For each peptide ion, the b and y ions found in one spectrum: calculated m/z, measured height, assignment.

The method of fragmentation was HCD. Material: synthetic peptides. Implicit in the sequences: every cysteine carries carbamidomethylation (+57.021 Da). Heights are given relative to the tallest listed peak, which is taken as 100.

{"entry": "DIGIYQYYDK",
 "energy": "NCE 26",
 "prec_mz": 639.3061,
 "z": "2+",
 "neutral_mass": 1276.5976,
 "mz_values": [147.113, 229.118, 262.140, 286.140, 399.224, 425.203, 440.198, 496.740, 525.251, 562.287, 581.793, 588.266, 690.346, 716.325, 853.409, 879.388, 992.472, 1016.472, 1049.494],
 "intensity_values": [2.6, 32.8, 5.4, 50.6, 10.7, 7.7, 5.6, 1.4, 1.7, 1.3, 1.5, 12.5, 1.1, 12.5, 1.0, 84.1, 7.9, 0.3, 100.0],
 "assignment": ["y1", "b2", "y2", "b3", "b4", "y3", "y6++", "y7++", "y8++", "b5", "y9++", "y4", "b6", "y5", "b7", "y6", "y7", "b8", "y8"]}

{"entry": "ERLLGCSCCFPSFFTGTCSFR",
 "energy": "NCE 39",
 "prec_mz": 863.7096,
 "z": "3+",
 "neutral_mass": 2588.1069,
 "mz_values": [175.119, 286.151, 322.187, 365.189, 399.235, 408.705, 409.219, 512.319, 569.250, 569.341, 605.271, 670.298, 727.319, 727.332, 729.371, 816.403, 828.367, 960.416, 975.435, 976.434, 1122.504, 1136.465, 1209.536, 1283.533, 1306.589, 1453.657, 1614.686],
 "intensity_values": [43.6, 26.9, 12.1, 6.7, 12.1, 2.4, 19.8, 35.4, 19.4, 26.5, 2.5, 16.5, 71.2, 71.2, 31.7, 27.3, 91.4, 4.0, 72.3, 60.4, 33.2, 25.0, 37.7, 15.0, 100.0, 5.2, 3.4],
 "assignment": ["y1", "b2", "y2", "b6++", "b3", "b7++", "y3", "b4", "y4", "b5", "y10++", "y5", "y6", "y12++", "b6", "b7", "y7", "b16++", "y8", "b8", "y9", "b9", "y10", "b10", "y11", "y12", "b13"]}

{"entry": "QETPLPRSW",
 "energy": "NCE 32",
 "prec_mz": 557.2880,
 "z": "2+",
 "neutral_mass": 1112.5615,
 "mz_values": [205.097, 258.108, 273.145, 292.129, 359.156, 378.214, 428.737, 448.230, 455.243, 545.283, 658.367, 755.420, 822.447, 856.468, 985.510],
 "intensity_values": [2.2, 14.6, 0.8, 1.9, 9.2, 12.0, 4.0, 3.3, 5.5, 84.5, 11.9, 100.0, 0.5, 41.1, 4.8],
 "assignment": ["y1", "b2", "y4++", "y2", "b3", "y6++", "y7++", "y3", "b8++", "y4", "y5", "y6", "b7", "y7", "y8"]}

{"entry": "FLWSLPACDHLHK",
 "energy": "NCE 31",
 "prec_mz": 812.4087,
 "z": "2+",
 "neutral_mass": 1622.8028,
 "mz_values": [147.113, 261.160, 284.172, 397.256, 447.239, 489.235, 534.315, 545.777, 589.293, 647.355, 649.342, 682.332, 739.356, 809.372, 880.409, 977.462, 1090.546, 1177.578, 1227.562, 1363.658],
 "intensity_values": [2.0, 18.1, 6.4, 2.2, 5.6, 13.2, 8.3, 4.0, 1.7, 1.9, 2.5, 3.9, 0.7, 4.2, 5.0, 100.0, 9.7, 19.7, 0.5, 9.7],
 "assignment": ["y1", "b2", "y2", "y3", "b3", "y8++", "y4", "y9++", "y10++", "b5", "y5", "y11++", "b12++", "y6", "y7", "y8", "y9", "y10", "b10", "y11"]}

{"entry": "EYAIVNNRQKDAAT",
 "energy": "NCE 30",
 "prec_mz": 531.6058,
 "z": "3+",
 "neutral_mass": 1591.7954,
 "mz_values": [120.066, 191.103, 262.140, 293.113, 364.150, 377.167, 452.236, 505.262, 509.257, 558.791, 615.333, 633.320, 650.852, 732.384, 737.376, 789.421, 903.464, 1017.507, 1116.576],
 "intensity_values": [7.4, 2.5, 0.4, 5.7, 2.3, 0.6, 2.2, 1.8, 25.2, 100.0, 34.3, 0.8, 49.9, 3.4, 0.5, 0.5, 0.6, 1.9, 1.1],
 "assignment": ["y1", "y2", "y3", "b2", "b3", "y4", "y8++", "y5", "y9++", "y10++", "y11++", "y6", "y12++", "y13++", "b13++", "y7", "y8", "y9", "y10"]}

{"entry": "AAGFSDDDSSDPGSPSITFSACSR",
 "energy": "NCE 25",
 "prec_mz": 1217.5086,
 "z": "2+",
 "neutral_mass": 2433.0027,
 "mz_values": [175.119, 262.151, 347.171, 422.182, 493.219, 580.251, 664.257, 683.825, 727.319, 779.284, 828.367, 828.370, 866.316, 941.451, 953.348, 1044.427, 1068.375, 1125.536, 1146.471, 1212.568, 1269.589, 1309.481, 1366.642, 1481.669, 1493.566, 1568.701, 1606.650, 1655.733, 1770.760],
 "intensity_values": [3.0, 1.9, 1.9, 7.6, 5.6, 16.1, 6.4, 2.4, 12.7, 7.4, 32.8, 32.8, 5.0, 7.5, 6.6, 3.3, 67.0, 83.4, 13.6, 10.2, 3.3, 31.7, 100.0, 11.0, 3.0, 9.4, 7.0, 6.7, 2.2],
 "assignment": ["y1", "y2", "b4", "y3", "y4", "y5", "b7", "y13++", "y6", "b8", "y7", "y16++", "b9", "y8", "b10", "y20++", "b11", "y10", "y22++", "y11", "y12", "b14", "y13", "y14", "b16", "y15", "b17", "y16", "y17"]}

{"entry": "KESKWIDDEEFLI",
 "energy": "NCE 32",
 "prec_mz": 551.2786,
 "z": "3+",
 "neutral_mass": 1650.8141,
 "mz_values": [132.102, 245.186, 258.145, 345.177, 444.235, 473.272, 501.748, 566.269, 630.791, 650.340, 659.351, 704.325, 760.867, 772.435, 887.462, 1002.489, 1131.532, 1260.574, 1407.643],
 "intensity_values": [100.0, 19.7, 3.7, 3.1, 2.7, 8.3, 11.6, 10.4, 47.7, 2.2, 6.8, 26.9, 2.9, 8.0, 4.6, 5.0, 4.4, 9.5, 3.1],
 "assignment": ["y1", "y2", "b2", "b3", "b7++", "b4", "b8++", "b9++", "b10++", "y5", "b5", "b11++", "b12++", "b6", "b7", "b8", "b9", "b10", "b11"]}

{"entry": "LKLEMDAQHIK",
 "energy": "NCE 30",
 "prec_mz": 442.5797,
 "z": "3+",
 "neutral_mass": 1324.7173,
 "mz_values": [147.113, 199.132, 242.186, 260.197, 298.679, 308.180, 355.270, 356.193, 365.694, 397.256, 421.713, 484.313, 486.234, 525.314, 533.771, 542.776, 596.352, 606.824, 615.353, 711.378, 730.380, 842.419, 929.476, 971.461, 1066.535, 1084.546],
 "intensity_values": [34.8, 2.0, 34.4, 29.1, 31.9, 1.7, 9.9, 3.1, 3.3, 41.6, 18.2, 11.3, 13.6, 16.6, 11.5, 45.7, 50.8, 56.8, 2.2, 71.4, 12.2, 100.0, 5.8, 41.4, 1.8, 7.1],
 "assignment": ["y1", "y3++", "b2", "y2", "y5++", "b5++", "b3", "y6++", "b6++", "y3", "y7++", "b4", "y8++", "y4", "b9++", "y9++", "y5", "y10++", "b5", "y6", "b6", "y7", "b8", "y8", "b9", "y9"]}

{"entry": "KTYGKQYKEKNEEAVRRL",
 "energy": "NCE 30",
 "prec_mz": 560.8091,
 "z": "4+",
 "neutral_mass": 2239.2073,
 "mz_values": [230.150, 307.708, 372.230, 493.773, 499.277, 554.969, 557.820, 597.667, 616.674, 622.341, 671.029, 686.389, 704.711, 767.920, 831.950, 924.508],
 "intensity_values": [3.6, 5.2, 9.6, 4.7, 4.3, 7.0, 6.4, 5.7, 18.5, 14.2, 57.7, 7.3, 100.0, 8.6, 10.7, 7.3],
 "assignment": ["b2", "y5++", "y6++", "y8++", "b8++", "y13+++", "y9++", "y14+++", "y15+++", "y10++", "y16+++", "y11++", "y17+++", "y12++", "y13++", "y15++"]}